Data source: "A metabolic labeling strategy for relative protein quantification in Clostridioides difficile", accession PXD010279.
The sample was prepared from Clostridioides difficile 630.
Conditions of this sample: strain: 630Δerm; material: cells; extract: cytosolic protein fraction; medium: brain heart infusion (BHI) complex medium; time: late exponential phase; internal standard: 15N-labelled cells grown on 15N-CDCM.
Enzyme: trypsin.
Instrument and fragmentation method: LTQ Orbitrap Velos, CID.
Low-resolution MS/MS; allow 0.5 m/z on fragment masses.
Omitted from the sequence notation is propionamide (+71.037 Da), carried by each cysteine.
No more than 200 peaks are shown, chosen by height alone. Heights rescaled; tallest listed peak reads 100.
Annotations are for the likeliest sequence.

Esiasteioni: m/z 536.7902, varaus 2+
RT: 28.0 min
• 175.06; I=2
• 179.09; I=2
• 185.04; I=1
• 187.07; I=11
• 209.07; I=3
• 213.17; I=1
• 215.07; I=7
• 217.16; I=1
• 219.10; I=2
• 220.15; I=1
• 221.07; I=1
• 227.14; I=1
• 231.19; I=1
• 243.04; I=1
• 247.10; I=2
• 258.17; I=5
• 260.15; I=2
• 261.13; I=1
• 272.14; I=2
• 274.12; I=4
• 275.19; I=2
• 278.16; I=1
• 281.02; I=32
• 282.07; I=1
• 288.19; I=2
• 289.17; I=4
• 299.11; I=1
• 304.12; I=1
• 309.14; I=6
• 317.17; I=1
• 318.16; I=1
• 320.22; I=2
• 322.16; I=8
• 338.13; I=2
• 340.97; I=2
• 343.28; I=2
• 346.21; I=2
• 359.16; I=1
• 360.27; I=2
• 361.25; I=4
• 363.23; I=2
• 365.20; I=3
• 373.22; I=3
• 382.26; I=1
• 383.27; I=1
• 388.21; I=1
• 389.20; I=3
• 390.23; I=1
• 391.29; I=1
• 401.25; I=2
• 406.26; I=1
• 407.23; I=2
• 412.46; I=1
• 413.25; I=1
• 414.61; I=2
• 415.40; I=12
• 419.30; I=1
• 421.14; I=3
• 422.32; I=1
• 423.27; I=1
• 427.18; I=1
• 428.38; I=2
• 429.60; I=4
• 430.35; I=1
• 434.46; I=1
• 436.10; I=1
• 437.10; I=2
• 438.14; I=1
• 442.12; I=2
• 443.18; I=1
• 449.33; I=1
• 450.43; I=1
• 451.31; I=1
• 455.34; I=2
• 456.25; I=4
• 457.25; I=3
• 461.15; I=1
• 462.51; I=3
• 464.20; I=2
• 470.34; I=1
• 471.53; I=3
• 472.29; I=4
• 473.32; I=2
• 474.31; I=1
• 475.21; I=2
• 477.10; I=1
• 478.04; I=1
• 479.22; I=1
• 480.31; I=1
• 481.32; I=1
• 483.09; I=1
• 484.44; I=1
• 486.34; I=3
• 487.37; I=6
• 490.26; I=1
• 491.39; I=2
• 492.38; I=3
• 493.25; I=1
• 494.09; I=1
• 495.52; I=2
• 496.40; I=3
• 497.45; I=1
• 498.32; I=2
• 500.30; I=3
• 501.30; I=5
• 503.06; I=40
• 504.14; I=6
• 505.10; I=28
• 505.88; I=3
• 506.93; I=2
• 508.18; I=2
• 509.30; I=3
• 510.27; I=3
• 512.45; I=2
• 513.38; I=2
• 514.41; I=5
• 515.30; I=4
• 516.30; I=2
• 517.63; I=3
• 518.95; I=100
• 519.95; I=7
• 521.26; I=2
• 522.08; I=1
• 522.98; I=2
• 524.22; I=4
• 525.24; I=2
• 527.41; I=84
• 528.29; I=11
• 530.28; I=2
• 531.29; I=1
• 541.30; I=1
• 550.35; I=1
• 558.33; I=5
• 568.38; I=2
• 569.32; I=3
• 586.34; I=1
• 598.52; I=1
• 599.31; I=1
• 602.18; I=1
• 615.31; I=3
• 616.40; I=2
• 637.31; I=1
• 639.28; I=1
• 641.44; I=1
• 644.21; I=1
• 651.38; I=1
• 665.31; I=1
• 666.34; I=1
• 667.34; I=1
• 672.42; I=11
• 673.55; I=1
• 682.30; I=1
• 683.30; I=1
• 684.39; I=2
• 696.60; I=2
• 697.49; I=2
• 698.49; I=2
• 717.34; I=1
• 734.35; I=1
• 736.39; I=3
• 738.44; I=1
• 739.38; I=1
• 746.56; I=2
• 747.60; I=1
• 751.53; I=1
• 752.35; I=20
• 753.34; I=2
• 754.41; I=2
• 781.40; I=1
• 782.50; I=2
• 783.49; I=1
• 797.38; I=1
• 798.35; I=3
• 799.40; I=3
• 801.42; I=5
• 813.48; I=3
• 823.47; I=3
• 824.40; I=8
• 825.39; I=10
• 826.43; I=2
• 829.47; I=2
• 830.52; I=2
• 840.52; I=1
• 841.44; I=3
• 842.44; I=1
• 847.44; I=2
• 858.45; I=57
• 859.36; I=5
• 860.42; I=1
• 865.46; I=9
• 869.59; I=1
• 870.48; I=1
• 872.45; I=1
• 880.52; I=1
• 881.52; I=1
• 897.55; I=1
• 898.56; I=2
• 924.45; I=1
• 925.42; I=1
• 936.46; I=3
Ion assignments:
175.06: y1 +R
274.12: y2 +V
487.37: y4 +NV
672.42: y6 +NA
801.42: y7 +E
858.45: y8 +G
215.07: b2 +TL
401.25: b4 +GE
515.30: b5 +N
898.56: b9
841.44: y8-NH3
498.32: b5-NH3
569.32: b6-NH3
187.07: a2
527.41: precursor-H2O²⁺
516.30: b5 13C
673.55: y6 13C
842.44: y8-NH3 13C
859.36: y8 13C
Candidates:
1. TLGENANVVR (confident, 99%)
PTMs: none
Formula: C44H77N15O16
Precursor mass error: -1.3 ppm
Matched intensity: 26%
Source protein: ATP-dependent helicase/nuclease subunit A (addA, Q18AN9)
Residues: 821-830
Protein's organism: Clostridioides difficile
Order taken from the database: T1-L2, N7-V8